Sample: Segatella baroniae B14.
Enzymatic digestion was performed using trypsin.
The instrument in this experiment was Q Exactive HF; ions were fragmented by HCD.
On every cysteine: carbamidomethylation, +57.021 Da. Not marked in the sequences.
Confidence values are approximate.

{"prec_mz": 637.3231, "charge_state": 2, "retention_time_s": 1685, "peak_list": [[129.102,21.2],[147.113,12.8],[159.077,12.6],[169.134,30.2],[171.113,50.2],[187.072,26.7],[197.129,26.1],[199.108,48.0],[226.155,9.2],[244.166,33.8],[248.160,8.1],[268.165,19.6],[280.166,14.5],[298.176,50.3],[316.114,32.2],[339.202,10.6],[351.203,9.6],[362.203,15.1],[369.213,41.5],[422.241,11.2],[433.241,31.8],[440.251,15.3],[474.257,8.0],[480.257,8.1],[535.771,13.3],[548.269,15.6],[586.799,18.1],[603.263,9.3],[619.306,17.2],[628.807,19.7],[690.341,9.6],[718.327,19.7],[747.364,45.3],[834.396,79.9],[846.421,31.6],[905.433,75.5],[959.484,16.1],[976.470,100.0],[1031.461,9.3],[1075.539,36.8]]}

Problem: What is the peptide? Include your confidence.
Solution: TPVAASGAADANTK
Match confidence: 99%

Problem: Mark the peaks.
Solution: 129.10 y1-H2O, 147.11 y1, 159.08 AS internal, 169.13 PV-CO internal, 171.11 a2, 197.13 PV internal, 199.11 b2, 248.16 y2, 268.17 PVA internal, 280.17 b3-H2O, 298.18 b3, 339.20 PVAA internal, 351.20 b4-H2O, 362.20 y3, 369.21 b4, 422.24 b5-H2O, 433.24 y4, 440.25 b5, 548.27 y5, 586.80 y13++, 619.31 y6, 628.81 prec-NH3++, 690.34 y7, 747.36 y8, 834.40 y9, 905.43 y10, 976.47 y11, 1075.54 y12
Probable second peptide in the scan: GEEIKEDETPK/2 at m/z 637.81, with 187.07 b2, 244.17 y2, 316.11 b3, 474.26 y4, 718.33 y6, 846.42 y7